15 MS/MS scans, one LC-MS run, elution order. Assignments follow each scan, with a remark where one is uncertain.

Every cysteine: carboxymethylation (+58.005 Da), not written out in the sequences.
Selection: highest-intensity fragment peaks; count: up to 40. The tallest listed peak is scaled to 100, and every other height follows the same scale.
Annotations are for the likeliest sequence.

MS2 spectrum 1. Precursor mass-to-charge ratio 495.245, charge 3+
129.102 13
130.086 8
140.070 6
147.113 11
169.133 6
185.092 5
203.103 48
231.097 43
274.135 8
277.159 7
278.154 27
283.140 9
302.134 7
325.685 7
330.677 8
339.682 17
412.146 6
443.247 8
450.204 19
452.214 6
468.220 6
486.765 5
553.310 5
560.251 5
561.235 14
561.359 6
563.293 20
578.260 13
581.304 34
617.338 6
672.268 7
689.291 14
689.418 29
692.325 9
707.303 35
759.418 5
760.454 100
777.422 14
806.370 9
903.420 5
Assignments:
y1 147.113
y2 278.154
y4 450.204
y5 578.260
y6 707.303
y7 806.370
y8 903.420
y8^2 452.214
b5 468.220
b6 581.304
b7^2 339.682
b8 777.422
y1-H2O 129.102
y1-NH3 130.086
y5-H2O 560.251
y5-NH3 561.235
y6-H2O 689.291
b6-H2O 563.293
b7-H2O^2 330.677
b8-H2O 759.418
a6 553.310
Best hit: AGTHTLPVEQGDMK
Chance of being right: 0.99
PTMs: none; Cleavages seen: 8 of 13; Order not fixed by the main ion series: A1-T5, G11-D12
Likely interfering peptide: TEAGATLTVK [z=2] - b2 231.097, b3 302.134, y5 561.359, y7 689.418, y8 760.454

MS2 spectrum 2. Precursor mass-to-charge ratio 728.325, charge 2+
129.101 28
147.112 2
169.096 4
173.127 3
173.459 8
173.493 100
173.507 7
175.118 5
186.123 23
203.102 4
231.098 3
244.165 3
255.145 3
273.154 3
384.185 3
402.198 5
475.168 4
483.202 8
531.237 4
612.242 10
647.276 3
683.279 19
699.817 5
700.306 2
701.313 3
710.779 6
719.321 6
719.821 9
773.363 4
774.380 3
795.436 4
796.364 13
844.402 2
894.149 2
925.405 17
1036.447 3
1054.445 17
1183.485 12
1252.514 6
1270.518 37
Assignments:
y1 175.118
y3 483.202
y4 612.242
y5 683.279
y6 796.364
y7 925.405
y8 1054.445
y9 1183.485
y10 1270.518
y11^2 699.817
b2 186.123
b3 273.154
b4 402.198
b5 531.237
b7 773.363
b8 844.402
y10-H2O 1252.514
b2-NH3 169.096
b3-H2O 255.145
b4-H2O 384.185
p-H2O^2 719.321
internal-SEEE 475.168
p-H2O^2 13C 719.821
Best hit: GKSEEELAECFR
Chance of being right: 0.99
PTMs: only the fixed ones; Cleavages seen: 10 of 11; Order not fixed by the main ion series: C10-F11

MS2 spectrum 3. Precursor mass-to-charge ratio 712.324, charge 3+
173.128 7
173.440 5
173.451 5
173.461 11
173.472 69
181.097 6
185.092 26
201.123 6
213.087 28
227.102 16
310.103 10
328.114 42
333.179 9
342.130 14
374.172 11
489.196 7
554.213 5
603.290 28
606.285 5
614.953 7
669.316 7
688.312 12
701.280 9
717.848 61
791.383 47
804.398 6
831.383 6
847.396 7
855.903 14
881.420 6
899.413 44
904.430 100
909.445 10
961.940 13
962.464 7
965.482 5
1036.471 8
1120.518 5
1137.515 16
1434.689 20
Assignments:
y3 333.179
y6 688.312
y8 899.413
y9 1036.471
y10 1137.515
y12^2 669.316
y13 1434.689
y13^2 717.848
y14^2 791.383
y15^2 855.903
y16^2 904.430
y16^3 603.290
y17^2 961.940
b2 213.087
b3 328.114
b5 554.213
b6 701.280
y15-NH3^2 847.396
b3-H2O 310.103
a2 185.092
internal-TV-CO 173.128
internal-TV 201.123
internal-PE 227.102
internal-DPE 342.130
internal-PEF 374.172
internal-DPEF 489.196
Best hit: DPDPEFPTVTHPNPEEGEK
Chance of being right: 0.99
PTMs: none; Cleavages seen: 11 of 18; Order not fixed by the main ion series: D1-P2, T8-V9, P12-N13, P14-E16, G17-K19

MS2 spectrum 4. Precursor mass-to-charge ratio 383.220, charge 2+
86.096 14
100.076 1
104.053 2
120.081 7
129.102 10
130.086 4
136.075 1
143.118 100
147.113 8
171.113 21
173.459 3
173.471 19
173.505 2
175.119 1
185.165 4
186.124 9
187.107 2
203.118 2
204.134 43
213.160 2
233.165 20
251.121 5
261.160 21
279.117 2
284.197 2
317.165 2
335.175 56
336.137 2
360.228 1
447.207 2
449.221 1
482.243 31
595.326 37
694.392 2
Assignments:
y1 147.113
y2 204.134
y3 335.175
y4 482.243
y5 595.326
y6 694.392
b2 171.113
b3 284.197
y1-H2O 129.102
y1-NH3 130.086
y2-H2O 186.124
y2-NH3 187.107
y3-H2O 317.165
a2 143.118
internal-VL-CO 185.165
internal-VL 213.160
internal-LF-CO 233.165
internal-FM-CO 251.121
internal-LF 261.160
internal-FM 279.117
internal-FMG 336.137
internal-VLF 360.228
internal-LFMG 449.221
imm. L/I 86.096
imm. M 104.053
imm. F 120.081
Best hit: AVLFMGK
Chance of being right: 0.99
PTMs: none; Cleavages seen: 6 of 6; Protein: Alpha-1-antitrypsin (SERPINA1, P50447); Position in protein: 408-414; Order not fixed by the main ion series: none

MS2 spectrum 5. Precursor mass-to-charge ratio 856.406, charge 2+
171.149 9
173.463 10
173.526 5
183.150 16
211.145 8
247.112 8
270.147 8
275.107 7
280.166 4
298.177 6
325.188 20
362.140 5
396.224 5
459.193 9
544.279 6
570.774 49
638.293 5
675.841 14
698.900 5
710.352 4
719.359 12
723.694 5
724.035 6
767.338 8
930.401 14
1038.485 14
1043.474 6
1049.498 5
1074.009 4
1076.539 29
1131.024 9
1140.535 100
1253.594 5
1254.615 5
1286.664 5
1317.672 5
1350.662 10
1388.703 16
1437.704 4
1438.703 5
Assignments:
y5 638.293
y6 767.338
y7 930.401
y8 1043.474
y9 1140.535
y9^2 570.774
y11 1350.662
y11^2 675.841
y12 1437.704
y12^2 719.359
b2 275.107
b3 362.140
b4 459.193
y9-CH4SO 1076.539
y12-H2O^2 710.352
a2 247.112
internal-PL-CO 183.150
internal-PL 211.145
internal-SPL-H2O 280.166
internal-SPL 298.177
y12 13C 1438.703
Best hit: ICSPLPLYEM(ox)QTSR
Chance of being right: 0.99
PTMs: oxidation on M10; Cleavages seen: 8 of 13; Order not fixed by the main ion series: I1-C2, M10-R14

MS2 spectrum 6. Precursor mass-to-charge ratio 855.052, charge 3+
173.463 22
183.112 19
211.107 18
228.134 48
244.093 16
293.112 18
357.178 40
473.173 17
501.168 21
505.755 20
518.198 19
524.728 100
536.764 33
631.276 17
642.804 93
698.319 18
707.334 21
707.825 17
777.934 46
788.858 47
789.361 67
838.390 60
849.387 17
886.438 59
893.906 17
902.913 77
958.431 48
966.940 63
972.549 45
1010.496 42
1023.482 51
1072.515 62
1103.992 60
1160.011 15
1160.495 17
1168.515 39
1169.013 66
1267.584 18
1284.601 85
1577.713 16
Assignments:
y8 886.438
y9 1072.515
y9^2 536.764
y11 1284.601
y11^2 642.804
y13^2 788.858
y14^2 838.390
y15^2 902.913
y16^2 966.940
y17^2 1023.482
y18^2 1103.992
y19^2 1168.515
b2 228.134
b3 357.178
b4 518.198
b5 631.276
y11-NH3 1267.584
y12-H2O^2 698.319
y15-H2O^2 893.906
y16-NH3^2 958.431
y19-NH3^2 1160.011
b2-NH3 211.107
b4-NH3 501.168
p-NH3^3 849.387
internal-NE 244.093
internal-YE 293.112
y13^2 13C 789.361
y19^2 13C 1169.013
Best hit: LNECLQEVYEPDWPGRDEANK
Chance of being right: 0.99
PTMs: only the fixed ones; Cleavages seen: 10 of 20; Order not fixed by the main ion series: L1-N2, Y9-E10, P11-D12, P14-K21

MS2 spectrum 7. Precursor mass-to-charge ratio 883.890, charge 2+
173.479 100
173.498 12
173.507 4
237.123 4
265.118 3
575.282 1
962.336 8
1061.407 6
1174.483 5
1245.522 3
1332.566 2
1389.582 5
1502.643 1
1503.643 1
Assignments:
y8 962.336
y9 1061.407
y10 1174.483
y11 1245.522
y12 1332.566
y13 1389.582
y14 1502.643
b2 265.118
b6-H2O 575.282
a2 237.123
y14 13C 1503.643
Best hit: TYLGSALVCTCYGGSR
Chance of being right: 0.90
PTMs: only the fixed ones; Cleavages seen: 7 of 15; Order not fixed by the main ion series: T1-Y2, C9-R16

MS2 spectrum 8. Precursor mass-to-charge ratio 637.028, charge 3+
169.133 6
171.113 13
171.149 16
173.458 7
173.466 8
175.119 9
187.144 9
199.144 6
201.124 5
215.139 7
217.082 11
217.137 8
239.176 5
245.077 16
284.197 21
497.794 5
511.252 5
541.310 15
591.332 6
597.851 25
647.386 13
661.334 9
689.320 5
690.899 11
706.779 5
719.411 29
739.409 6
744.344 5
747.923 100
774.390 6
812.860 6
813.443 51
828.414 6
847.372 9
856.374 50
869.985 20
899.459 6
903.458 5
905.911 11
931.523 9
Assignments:
y1 175.119
y9^2 497.794
y10^2 541.310
y11^2 597.851
y12^2 647.386
y13^2 690.899
y14^2 719.411
y15^2 747.923
y16^2 813.443
y17^2 869.985
b2 171.113
b3 284.197
y15-NH3^2 739.409
internal-LS 201.124
Best hit: AVLMGGSVLSPAAVIRPDR
Chance of being right: 0.99
PTMs: none; Cleavages seen: 10 of 18; Order not fixed by the main ion series: A1-V2, P11-D18

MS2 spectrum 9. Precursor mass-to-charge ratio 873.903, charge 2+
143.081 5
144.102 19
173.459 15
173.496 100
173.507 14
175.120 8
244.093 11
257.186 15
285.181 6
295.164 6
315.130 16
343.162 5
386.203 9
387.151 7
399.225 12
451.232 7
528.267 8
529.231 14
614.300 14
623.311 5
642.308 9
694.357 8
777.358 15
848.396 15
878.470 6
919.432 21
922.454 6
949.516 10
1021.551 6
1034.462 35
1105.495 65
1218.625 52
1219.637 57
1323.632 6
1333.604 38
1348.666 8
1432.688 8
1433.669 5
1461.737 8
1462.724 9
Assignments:
y1 175.120
y3 451.232
y4 614.300
y5 777.358
y6 848.396
y7 919.432
y8 1034.462
y9 1105.495
y11 1333.604
y12 1432.688
b2 143.081
b4 315.130
b6 529.231
b7 642.308
internal-AGD 244.093
internal-AGDV 343.162
internal-GDVD 387.151
internal-VDIA 399.225
Best hit: AAGDVDIADAAYYFER
Chance of being right: 0.99
PTMs: none; Cleavages seen: 12 of 15; Order not fixed by the main ion series: G3-D4, F14-E15

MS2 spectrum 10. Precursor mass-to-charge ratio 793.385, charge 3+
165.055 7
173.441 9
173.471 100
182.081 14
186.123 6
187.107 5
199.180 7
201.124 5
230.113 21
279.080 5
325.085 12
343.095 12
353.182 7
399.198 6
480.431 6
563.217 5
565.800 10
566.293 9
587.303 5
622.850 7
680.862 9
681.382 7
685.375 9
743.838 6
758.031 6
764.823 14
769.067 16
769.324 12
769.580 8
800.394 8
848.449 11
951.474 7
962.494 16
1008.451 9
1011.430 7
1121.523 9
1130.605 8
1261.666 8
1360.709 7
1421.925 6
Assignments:
y1 182.081
y2 343.095
b8 848.449
b9 962.494
b12 1261.666
y2-H2O 325.085
b11-H2O^2 565.800
b11-NH3^2 566.293
Best hit: STGKPTLYNVSLVLSDTASTCY
Chance of being right: 0.90
PTMs: only the fixed ones; Cleavages seen: 5 of 21; Order not fixed by the main ion series: S1-Y8, V10-L12, V13-T20

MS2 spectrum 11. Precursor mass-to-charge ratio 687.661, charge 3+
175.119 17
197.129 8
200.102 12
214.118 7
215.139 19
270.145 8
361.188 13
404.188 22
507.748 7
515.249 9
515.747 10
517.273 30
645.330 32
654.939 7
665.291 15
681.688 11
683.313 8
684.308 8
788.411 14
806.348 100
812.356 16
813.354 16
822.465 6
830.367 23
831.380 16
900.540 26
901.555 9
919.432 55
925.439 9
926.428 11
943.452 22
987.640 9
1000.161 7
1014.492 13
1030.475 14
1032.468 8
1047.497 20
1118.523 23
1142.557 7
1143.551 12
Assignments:
y1 175.119
y3 404.188
y4 517.273
y5 645.330
y6 806.348
y7 919.432
y8 1047.497
y9 1118.523
b8 830.367
b9 943.452
b10 1014.492
b11 1142.557
y8-NH3 1030.475
y8-H2O^2 515.249
b7-H2O 665.291
b8-H2O 812.356
b9-H2O 925.439
b9-NH3 926.428
a2 215.139
internal-AQ 200.102
y8-H2O^2 13C 515.747
b8-H2O 13C 813.354
Best hit: EIGPNDGFLAQLCQLNDR
Chance of being right: 0.99
PTMs: only the fixed ones; Cleavages seen: 9 of 17; Order not fixed by the main ion series: E1-F8, N16-D17

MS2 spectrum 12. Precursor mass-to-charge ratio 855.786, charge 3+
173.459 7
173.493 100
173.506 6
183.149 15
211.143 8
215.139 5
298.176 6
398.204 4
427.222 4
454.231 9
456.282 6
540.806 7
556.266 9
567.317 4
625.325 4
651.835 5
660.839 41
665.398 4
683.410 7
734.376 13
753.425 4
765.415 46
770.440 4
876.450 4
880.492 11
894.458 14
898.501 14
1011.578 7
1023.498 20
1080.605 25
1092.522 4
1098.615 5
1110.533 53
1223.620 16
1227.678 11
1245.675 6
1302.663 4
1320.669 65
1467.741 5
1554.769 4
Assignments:
y4 454.231
y5 567.317
y7 765.415
y8 894.458
y9 1023.498
y10 1110.533
y11 1223.620
y12 1320.669
y12^2 660.839
y13 1467.741
y13^2 734.376
y14 1554.769
b2 215.139
b4 456.282
b7 683.410
b8 770.440
b9 898.501
b10 1011.578
b11 1098.615
b12 1245.675
y8-H2O 876.450
y10-H2O 1092.522
y12-H2O 1302.663
y12-H2O^2 651.835
b7-H2O 665.398
b9-H2O 880.492
b11-H2O 1080.605
b12-H2O 1227.678
internal-PL-CO 183.149
internal-PL 211.143
internal-PLS 298.176
internal-PLSE 427.222
internal-PLSEE 556.266
Best hit: LTLQGGLSQLSFPLSEEPTLGSYK
Chance of being right: 0.99
PTMs: none; Cleavages seen: 15 of 23; Order not fixed by the main ion series: L1-T2, L3-Q4, G5-L7, P18-T19, G21-K24

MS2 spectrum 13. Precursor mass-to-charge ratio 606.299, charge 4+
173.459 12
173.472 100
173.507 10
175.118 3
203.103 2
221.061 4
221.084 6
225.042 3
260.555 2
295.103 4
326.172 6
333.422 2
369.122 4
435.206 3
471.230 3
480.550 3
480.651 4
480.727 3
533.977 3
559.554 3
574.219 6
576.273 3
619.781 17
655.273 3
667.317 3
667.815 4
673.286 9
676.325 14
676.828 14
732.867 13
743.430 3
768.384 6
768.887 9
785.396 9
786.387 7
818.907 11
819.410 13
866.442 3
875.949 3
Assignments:
y1 175.118
y7 785.396
y11^2 619.781
y12^2 676.325
y13^2 732.867
y14^2 768.384
y15^2 818.907
b5 574.219
b6 673.286
y12-H2O^2 667.317
y12-NH3^2 667.815
y16-H2O^2 866.442
b6-H2O 655.273
a2 221.061
internal-PDL 326.172
y12^2 13C 676.828
y14^2 13C 768.887
y15^2 13C 819.410
Best hit: CSPDLVLTALLSDNHGATYAFR
Chance of being right: 0.90
PTMs: only the fixed ones; Cleavages seen: 9 of 21; Order not fixed by the main ion series: C1-L5, S12-H15, G16-F21

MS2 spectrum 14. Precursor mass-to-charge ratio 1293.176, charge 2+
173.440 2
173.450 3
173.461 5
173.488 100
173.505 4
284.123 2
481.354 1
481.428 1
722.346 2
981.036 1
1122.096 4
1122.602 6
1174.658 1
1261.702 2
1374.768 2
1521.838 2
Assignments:
y12 1174.658
y13 1261.702
y14 1374.768
y15 1521.838
y22^2 1122.096
y22^2 13C 1122.602
Best hit: DGGIPADPNNIFLSTGASDAIVTVLK
Chance of being right: 0.60

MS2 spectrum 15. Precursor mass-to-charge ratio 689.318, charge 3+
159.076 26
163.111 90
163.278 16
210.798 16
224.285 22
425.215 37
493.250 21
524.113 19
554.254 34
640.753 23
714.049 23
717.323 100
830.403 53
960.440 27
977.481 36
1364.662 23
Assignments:
y3 425.215
y4 554.254
y5 717.323
y6 830.403
y7 977.481
b9 960.440
a2 159.076
Best hit: DADPETFLAEFLYEYSR
Chance of being right: 0.90
PTMs: none; Cleavages seen: 6 of 16; Order not fixed by the main ion series: D1-A9, Y15-R17

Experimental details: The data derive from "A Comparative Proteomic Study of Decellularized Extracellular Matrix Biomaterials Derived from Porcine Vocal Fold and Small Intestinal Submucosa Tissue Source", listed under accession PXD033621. Organism(s): Sus scrofa. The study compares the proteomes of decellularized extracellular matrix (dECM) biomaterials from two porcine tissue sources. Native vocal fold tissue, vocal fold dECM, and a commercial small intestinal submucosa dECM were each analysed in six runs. Sample conditions: material: vocal fold; treatment: native (not decellularized). The proteins underwent trypsin digestion. MS instrument: Orbitrap Fusion.